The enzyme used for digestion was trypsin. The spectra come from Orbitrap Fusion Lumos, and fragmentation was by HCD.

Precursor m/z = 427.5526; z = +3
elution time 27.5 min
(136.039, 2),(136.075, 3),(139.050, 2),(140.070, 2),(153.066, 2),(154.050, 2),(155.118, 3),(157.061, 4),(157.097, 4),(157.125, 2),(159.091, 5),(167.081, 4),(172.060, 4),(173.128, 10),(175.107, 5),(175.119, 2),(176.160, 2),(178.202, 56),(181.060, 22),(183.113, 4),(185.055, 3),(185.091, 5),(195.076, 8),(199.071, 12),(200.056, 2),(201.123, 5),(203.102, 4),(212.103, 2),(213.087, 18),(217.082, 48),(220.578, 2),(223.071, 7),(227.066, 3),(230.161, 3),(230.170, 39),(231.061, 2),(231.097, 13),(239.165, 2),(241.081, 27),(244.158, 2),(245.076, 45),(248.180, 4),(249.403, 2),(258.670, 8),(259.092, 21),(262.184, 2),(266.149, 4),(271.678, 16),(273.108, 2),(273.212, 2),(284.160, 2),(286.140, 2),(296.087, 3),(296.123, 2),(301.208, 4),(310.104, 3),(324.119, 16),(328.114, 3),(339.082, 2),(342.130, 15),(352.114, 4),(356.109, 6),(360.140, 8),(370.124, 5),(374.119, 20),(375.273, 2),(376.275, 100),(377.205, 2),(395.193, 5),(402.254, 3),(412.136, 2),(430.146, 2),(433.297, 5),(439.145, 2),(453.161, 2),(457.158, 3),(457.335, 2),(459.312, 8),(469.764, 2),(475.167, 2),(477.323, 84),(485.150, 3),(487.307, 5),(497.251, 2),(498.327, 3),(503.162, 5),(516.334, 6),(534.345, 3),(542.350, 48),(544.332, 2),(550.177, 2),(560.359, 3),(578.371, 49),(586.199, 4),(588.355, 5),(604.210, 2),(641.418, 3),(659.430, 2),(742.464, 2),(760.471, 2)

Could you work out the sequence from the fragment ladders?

A neutral mass of 1279.636 Da follows from the precursor at m/z 427.5526 with charge 3+.

y series (read from the C-terminus; start 19.018, water plus a proton):
y1 376.275: +357.257 = K(+229.16)
y2 477.323: +101.048 = T
y3 578.371: +101.048 = T
Last y ion to MH+: 702.27 = a gap that this step does not resolve

b ions in order from the N-terminus, measured from a proton (1.007):
b2 245.076: +244.069 = a gap, perhaps D + E, or M(+15.99) + P
b3 374.119: +129.043 = E
b4 503.162: +129.043 = E
b5 604.210: +101.048 = T

Across the two ladders, b 604.210 to the complement of y 578.371: 99.07 = V

The steps fix <244.069>EETVTTK[+229.1629], where a mass stands for residues that they leave open.

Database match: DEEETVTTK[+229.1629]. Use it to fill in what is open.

244.069 Da is DE, whose residues add up to 244.070.
Peptide mass: 1279.635 Da (calculated).

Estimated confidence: 99%
Annotated peaks: internal TV-CO at 173.128 | internal TT-CO at 175.107 | internal TV-H2O at 183.113 | internal TT-H2O at 185.091 | internal TV at 201.123 | internal TT at 203.102 | internal ET-H2O at 213.087 | a2 at 217.082 | b2-H2O at 227.066 | y2-H2O++ at 230.161 | intact tag at 230.170 | internal ET at 231.097 | y2++ at 239.165 | internal EE-H2O at 241.081 | b2 at 245.076 | internal EE at 259.092 | internal EET-H2O at 342.130 | b3-H2O at 356.109 | internal EET at 360.140 | b3 at 374.119 | y1 at 376.275 | y2-H2O at 459.312 | a4 at 475.167 | y2 at 477.323 | b4-H2O at 485.150 | b4 at 503.162 | y3-H2O at 560.359 | y3 at 578.371 | b5-H2O at 586.199 | b5 at 604.210 | y4-H2O at 659.430 | y5-H2O at 760.471